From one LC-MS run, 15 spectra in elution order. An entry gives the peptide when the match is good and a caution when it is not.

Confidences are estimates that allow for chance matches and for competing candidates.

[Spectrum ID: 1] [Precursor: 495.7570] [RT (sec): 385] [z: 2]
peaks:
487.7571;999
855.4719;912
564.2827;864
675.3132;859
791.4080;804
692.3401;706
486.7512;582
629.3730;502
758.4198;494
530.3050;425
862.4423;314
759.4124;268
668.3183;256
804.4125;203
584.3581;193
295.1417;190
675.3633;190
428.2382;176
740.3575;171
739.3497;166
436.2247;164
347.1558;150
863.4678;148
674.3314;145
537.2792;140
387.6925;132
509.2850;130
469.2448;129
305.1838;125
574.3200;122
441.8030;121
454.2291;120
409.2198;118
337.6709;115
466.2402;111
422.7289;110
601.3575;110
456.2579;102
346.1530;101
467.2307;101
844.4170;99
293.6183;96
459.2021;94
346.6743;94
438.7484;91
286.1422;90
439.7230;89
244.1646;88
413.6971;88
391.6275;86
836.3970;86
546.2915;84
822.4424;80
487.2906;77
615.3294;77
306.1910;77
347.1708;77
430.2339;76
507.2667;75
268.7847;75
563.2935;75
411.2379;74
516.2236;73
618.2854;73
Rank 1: QAVQGAMASK
Probability correct: 99%
Labelled peaks: 305.18 (y3); 337.67 (y7-H2O(2+)); 346.67 (y7(2+)); 387.69 (y8-NH3(2+)); 409.22 (b4-H2O); 422.73 (y9-H2O(2+)); 436.22 (y4); 466.24 (b5-H2O); 467.23 (b5-NH3); 486.75 (parent-H2O(2+)); 507.27 (y5); 537.28 (b6-H2O); 564.28 (y6); 668.32 (b7-H2O); 674.33 (y7-H2O); 675.31 (y7-NH3); 692.34 (y7); 739.35 (b8-H2O); 791.41 (y8); 862.44 (y9)

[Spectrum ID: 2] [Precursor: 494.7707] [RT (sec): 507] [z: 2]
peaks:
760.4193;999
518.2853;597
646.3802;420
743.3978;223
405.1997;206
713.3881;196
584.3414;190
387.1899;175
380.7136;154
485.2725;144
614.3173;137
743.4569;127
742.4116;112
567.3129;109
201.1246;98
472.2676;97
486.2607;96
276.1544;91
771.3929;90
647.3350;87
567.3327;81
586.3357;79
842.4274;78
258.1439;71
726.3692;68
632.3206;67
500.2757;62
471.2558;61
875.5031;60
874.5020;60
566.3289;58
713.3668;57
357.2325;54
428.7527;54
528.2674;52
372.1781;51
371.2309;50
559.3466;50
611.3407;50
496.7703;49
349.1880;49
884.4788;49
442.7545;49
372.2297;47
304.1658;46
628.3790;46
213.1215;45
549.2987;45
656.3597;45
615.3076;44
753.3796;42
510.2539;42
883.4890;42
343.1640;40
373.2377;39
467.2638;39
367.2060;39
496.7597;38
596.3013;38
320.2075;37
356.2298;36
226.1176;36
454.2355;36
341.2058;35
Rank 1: DLKNLEEK
Probability correct: 95%
Labelled peaks: 201.12 (a2); 258.14 (y2-H2O); 276.15 (y2); 356.23 (internal LKN); 372.18 (internal LEE); 380.71 (y6(2+)); 387.19 (y3-H2O); 405.20 (y3); 454.24 (b4-NH3); 471.26 (b4); 485.27 (internal KNLE); 486.26 (parent-NH3(2+)); 500.28 (y4-H2O); 518.29 (y4); 566.33 (b5-H2O); 567.31 (b5-NH3); 584.34 (b5); 614.32 (y5-H2O); 615.31 (y5-NH3); 632.32 (y5); 713.39 (b6); 742.41 (y6-H2O); 743.40 (y6-NH3); 760.42 (y6); 842.43 (b7)

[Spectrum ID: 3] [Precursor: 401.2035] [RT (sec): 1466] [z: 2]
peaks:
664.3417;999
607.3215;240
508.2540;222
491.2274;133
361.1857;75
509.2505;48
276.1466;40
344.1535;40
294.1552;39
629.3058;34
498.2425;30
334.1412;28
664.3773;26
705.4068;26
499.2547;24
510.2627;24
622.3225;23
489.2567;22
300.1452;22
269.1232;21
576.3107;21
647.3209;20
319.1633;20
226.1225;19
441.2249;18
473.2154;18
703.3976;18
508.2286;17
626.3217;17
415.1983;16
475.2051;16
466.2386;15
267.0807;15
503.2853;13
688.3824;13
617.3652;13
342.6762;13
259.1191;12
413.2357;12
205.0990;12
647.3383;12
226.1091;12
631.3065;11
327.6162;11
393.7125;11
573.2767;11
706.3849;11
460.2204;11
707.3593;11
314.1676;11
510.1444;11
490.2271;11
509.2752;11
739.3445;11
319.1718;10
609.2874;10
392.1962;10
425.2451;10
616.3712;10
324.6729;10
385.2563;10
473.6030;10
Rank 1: no peptide assigned

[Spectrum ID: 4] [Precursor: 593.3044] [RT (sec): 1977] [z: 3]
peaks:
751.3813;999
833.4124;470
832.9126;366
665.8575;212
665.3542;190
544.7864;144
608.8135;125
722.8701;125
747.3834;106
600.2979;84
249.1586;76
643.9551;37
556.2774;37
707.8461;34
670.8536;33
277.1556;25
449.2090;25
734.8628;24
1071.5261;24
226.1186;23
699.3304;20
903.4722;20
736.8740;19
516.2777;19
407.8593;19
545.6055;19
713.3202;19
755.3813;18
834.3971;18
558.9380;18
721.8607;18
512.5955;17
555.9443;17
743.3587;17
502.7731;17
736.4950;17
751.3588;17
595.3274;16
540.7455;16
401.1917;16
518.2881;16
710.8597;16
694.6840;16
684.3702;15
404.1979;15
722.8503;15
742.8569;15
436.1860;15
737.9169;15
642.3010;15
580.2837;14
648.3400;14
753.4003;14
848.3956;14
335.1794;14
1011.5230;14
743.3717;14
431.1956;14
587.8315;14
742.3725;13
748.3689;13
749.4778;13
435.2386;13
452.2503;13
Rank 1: no confident match

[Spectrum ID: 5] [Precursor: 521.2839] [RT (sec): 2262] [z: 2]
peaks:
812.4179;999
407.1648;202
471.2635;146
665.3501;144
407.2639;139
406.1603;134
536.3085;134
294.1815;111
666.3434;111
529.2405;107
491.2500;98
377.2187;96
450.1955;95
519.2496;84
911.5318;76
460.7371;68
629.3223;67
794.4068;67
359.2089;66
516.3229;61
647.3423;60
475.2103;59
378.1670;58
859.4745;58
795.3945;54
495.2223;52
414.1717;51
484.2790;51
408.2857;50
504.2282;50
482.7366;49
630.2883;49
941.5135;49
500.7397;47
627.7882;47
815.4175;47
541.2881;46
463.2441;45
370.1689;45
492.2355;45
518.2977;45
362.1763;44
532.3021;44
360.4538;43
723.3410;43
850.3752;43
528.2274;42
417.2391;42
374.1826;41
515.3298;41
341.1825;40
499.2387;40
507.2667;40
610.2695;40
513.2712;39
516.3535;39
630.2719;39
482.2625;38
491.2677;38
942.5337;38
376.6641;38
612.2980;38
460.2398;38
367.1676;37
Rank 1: TKFEFELK
Probability correct: 60%
Not ruled out: anything else, 40%
Labelled peaks: 359.21 (b3-H2O); 377.22 (b3); 406.16 (internal EFE); 518.30 (y4-H2O); 536.31 (y4); 647.34 (y5-H2O); 665.35 (y5); 794.41 (y6-H2O); 795.39 (y6-NH3); 812.42 (y6)

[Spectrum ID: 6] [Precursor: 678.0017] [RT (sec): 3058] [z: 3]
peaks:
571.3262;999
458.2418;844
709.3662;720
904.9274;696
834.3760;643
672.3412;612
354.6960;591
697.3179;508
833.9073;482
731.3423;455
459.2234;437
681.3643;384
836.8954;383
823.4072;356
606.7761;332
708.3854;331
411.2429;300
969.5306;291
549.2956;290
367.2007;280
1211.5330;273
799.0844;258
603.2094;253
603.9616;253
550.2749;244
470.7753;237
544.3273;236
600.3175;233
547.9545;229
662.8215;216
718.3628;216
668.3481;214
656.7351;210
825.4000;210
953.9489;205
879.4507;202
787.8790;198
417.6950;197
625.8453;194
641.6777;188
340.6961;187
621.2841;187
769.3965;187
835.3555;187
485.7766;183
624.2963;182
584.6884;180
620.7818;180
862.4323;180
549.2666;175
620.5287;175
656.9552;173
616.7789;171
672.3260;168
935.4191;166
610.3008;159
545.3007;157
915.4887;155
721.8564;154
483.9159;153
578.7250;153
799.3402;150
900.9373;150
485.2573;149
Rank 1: unidentified

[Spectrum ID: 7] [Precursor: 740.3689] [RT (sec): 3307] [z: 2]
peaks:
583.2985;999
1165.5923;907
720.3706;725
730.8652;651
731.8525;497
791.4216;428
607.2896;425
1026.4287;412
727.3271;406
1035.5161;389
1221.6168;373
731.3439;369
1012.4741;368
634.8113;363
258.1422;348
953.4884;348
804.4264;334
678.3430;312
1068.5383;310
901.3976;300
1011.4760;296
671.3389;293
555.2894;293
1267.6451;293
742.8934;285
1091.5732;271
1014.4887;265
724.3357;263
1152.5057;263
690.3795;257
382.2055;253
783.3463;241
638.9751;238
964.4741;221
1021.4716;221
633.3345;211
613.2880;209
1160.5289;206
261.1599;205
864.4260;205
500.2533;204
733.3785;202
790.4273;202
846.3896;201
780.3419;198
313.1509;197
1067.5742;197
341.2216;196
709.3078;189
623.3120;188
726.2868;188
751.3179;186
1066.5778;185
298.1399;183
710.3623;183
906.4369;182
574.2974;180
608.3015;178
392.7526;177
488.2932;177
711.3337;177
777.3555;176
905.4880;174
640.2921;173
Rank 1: ITIMDDAITEETK
Probability correct: 90%
Labelled peaks: 574.30 (b5); 607.29 (y5); 720.37 (y6); 731.85 (parent-NH3(2+)); 791.42 (y7); 906.44 (y8); 1021.47 (y9); 1152.51 (y10)

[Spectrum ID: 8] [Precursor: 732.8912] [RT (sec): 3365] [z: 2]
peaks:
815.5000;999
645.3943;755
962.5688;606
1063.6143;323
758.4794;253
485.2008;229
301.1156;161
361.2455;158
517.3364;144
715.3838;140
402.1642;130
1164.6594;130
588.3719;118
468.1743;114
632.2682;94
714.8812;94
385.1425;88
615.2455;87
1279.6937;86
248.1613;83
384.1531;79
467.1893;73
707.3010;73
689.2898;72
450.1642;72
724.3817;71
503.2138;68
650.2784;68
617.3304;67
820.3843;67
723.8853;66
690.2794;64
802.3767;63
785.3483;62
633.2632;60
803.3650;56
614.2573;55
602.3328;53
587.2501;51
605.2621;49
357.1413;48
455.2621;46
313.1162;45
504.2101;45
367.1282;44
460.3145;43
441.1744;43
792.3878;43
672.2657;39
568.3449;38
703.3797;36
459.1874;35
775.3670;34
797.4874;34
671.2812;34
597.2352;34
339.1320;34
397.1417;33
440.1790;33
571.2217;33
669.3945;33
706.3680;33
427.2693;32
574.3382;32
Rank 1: ANDTSFGLAAGVITK
Probability correct: 55%
Not ruled out: ANDSTFGLAAGVITK, 15%; anything else, 30%
Two adjacent residues could be the other way round.
Labelled peaks under the best match: 248.16 (y2); 301.12 (b3); 361.25 (y3); 384.15 (b4-H2O); 402.16 (b4); 460.31 (y4); 517.34 (y5); 588.37 (y6); 723.89 (parent-H2O(2+)); 724.38 (parent-NH3(2+)); 1063.61 (y11); 1164.66 (y12); 1279.69 (y13)

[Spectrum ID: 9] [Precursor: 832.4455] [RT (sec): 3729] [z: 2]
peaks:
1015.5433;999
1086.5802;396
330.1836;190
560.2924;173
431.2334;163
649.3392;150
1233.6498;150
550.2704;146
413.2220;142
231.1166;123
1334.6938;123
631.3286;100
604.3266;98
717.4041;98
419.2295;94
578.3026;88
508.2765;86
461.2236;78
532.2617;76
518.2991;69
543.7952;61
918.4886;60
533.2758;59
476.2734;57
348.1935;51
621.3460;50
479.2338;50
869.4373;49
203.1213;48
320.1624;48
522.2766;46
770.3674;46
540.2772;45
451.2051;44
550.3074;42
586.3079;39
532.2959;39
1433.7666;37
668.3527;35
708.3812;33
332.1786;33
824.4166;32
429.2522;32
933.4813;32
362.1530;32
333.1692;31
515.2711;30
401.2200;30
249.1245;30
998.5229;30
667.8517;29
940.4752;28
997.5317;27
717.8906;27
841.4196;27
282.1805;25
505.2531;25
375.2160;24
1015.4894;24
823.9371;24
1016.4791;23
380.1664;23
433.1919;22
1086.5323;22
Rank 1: MVVNFAPSTIQTEVK
Probability correct: 45%
Not ruled out: anything else, 55%
Labelled peaks: 203.12 (a2); 231.12 (b2); 330.18 (b3); 401.22 (y7-NH3(2+)); 476.27 (y4); 604.33 (y5); 667.85 (y12(2+)); 668.35 (y12(2+)+i); 708.38 (y13-H2O(2+)); 717.40 (y6); 823.94 (parent-NH3(2+)); 1334.69 (y12); 1433.77 (y13)

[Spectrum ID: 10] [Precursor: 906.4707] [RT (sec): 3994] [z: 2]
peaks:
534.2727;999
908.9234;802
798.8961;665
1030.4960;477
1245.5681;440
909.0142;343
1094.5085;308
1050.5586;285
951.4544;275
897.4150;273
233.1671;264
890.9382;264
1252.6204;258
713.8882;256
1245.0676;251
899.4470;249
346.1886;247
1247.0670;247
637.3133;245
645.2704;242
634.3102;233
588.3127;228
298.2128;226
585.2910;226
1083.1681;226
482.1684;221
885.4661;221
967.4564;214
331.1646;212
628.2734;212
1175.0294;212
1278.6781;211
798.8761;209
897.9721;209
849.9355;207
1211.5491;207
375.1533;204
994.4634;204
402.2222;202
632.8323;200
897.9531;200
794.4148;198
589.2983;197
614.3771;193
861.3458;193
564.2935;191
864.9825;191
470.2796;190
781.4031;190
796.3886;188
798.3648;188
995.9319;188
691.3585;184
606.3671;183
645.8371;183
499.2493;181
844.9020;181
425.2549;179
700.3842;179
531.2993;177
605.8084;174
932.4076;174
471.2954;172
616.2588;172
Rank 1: unassigned

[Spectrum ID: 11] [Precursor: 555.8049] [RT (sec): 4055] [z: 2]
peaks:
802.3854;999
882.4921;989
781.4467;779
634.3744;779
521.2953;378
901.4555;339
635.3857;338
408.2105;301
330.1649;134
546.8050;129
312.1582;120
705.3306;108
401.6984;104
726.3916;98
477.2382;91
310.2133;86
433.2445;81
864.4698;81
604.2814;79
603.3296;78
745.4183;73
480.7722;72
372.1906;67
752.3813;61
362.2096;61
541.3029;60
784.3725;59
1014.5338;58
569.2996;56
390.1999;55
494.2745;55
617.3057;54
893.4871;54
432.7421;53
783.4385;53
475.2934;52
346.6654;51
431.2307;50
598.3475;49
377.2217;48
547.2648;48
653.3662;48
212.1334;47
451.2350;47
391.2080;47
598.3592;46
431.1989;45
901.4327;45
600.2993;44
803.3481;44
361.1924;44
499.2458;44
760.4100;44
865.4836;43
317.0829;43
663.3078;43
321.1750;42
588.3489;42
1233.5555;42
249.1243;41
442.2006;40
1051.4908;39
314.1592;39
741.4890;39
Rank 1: DLTFLISSSK
Probability correct: 98%
Labelled peaks: 249.12 (internal TF); 312.16 (b3-H2O); 321.18 (y3); 330.16 (b3); 362.21 (internal LTF); 390.20 (y4-H2O); 408.21 (y4); 432.74 (y8-H2O(2+)); 433.24 (y8-NH3(2+)); 475.29 (internal LTFL); 477.24 (b4); 521.30 (y5); 546.81 (parent-H2O(2+)); 634.37 (y6); 781.45 (y7); 864.47 (y8-H2O); 865.48 (y8-NH3); 882.49 (y8)

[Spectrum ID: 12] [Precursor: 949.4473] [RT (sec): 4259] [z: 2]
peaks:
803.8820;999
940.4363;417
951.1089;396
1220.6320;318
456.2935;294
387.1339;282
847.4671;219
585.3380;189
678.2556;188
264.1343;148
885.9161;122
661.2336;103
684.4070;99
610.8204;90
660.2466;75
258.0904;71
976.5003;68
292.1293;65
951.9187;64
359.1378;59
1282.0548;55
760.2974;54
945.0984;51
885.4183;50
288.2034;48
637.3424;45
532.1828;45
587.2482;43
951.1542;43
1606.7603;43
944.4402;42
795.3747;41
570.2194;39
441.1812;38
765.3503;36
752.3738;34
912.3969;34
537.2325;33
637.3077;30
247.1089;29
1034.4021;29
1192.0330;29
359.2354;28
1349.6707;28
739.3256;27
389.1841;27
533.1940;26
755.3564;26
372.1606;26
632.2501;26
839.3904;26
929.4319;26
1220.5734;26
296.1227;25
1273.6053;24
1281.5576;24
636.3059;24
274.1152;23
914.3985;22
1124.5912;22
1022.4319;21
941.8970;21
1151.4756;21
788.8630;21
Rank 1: not identified

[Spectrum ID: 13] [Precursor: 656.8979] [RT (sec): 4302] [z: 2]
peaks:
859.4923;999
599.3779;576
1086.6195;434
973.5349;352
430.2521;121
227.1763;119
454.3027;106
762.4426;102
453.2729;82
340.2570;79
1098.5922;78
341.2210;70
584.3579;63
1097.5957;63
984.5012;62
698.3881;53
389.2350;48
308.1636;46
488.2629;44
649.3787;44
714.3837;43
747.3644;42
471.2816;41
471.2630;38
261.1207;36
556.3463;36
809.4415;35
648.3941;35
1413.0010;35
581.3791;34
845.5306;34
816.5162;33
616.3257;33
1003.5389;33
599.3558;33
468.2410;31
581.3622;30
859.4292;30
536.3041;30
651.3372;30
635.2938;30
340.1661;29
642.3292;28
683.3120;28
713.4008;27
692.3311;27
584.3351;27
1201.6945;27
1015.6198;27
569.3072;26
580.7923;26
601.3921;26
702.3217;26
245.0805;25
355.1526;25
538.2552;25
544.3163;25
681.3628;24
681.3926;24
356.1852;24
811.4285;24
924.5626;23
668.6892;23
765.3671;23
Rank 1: IILNPYPLLEK
Probability correct: 95%
Labelled peaks: 227.18 (b2); 340.26 (b3); 341.22 (internal ILN); 389.24 (y3); 430.25 (y7(2+)); 453.27 (internal PLLE); 454.30 (b4); 471.26 (internal PYPL); 581.36 (y5-H2O); 599.38 (y5); 648.39 (parent-NH3(2+)); 762.44 (y6); 859.49 (y7); 924.56 (b8); 973.53 (y8); 1086.62 (y9)

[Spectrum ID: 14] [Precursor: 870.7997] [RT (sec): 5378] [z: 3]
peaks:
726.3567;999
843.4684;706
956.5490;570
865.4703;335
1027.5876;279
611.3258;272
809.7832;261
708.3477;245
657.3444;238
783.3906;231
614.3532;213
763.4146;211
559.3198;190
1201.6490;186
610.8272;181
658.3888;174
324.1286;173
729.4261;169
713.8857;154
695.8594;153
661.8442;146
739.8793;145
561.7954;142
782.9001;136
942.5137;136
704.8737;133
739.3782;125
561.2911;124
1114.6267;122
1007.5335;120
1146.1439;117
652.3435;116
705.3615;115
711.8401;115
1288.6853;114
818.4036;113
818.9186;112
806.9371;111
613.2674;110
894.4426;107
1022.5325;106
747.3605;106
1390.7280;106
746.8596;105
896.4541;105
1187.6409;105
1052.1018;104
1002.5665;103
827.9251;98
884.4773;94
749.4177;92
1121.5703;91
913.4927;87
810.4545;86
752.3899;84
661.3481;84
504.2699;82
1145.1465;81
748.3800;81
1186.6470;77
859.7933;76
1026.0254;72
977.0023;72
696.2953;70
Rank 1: no peptide assigned
Part of the spectrum fits: EHQFAIPAINVTSSSAINAVLEAAR, 3+, precursor 870.46. Ions: 559.32 (y5); 658.39 (y6); 726.36 (b6); 729.43 (y7); 843.47 (y8); 894.44 (b8); 956.55 (y9); 1007.53 (b9); 1027.59 (y10); 1114.63 (y11); 1121.57 (b10); 1201.65 (y12); 1288.69 (y13)

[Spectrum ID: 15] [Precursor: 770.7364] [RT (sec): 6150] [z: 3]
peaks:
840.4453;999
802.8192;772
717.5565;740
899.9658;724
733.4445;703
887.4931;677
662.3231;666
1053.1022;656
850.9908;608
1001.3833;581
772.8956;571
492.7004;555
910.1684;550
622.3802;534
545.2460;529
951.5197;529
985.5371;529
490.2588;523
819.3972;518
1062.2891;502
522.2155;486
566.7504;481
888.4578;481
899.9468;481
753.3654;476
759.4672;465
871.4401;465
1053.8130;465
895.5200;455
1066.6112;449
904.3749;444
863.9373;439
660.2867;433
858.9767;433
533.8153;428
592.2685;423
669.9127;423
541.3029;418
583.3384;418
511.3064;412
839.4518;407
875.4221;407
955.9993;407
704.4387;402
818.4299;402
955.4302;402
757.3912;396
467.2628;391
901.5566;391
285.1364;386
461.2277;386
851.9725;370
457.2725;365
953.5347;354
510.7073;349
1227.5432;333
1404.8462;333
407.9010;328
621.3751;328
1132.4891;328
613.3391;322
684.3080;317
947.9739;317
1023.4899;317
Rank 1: unidentified

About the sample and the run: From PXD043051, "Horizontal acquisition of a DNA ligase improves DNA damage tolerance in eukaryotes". Origin (species): Adineta vaga. Experimental condition: material: whole animal soluble protein extract. The proteins underwent trypsin digestion. For these measurements the instrument was timsTOF Pro.